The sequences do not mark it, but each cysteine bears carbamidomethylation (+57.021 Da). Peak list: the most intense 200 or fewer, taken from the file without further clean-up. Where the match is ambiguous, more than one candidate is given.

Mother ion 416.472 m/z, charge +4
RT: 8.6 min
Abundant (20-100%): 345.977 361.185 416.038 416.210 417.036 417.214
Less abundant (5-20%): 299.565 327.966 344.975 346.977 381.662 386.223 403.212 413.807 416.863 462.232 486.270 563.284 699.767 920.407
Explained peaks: [(361.185, "y3 +EGR"), (462.232, "y4 +T"), (563.284, "y5 +T"), (386.223, "b7++")]
Matches:
- KKLEGNTVTETTEGR, probable
Calculated monoisotopic mass: 1661.8584 Da
Matched intensity: 14%
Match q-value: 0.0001
Residues the ladder does not order: K1-T7, V8-E10, E13-R15

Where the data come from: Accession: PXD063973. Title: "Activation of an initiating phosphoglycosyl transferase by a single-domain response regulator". Sample: Myxococcus xanthus DK 1622. The sample was digested using trypsin. Data were collected with HCD fragmentation on Orbitrap Exploris 480.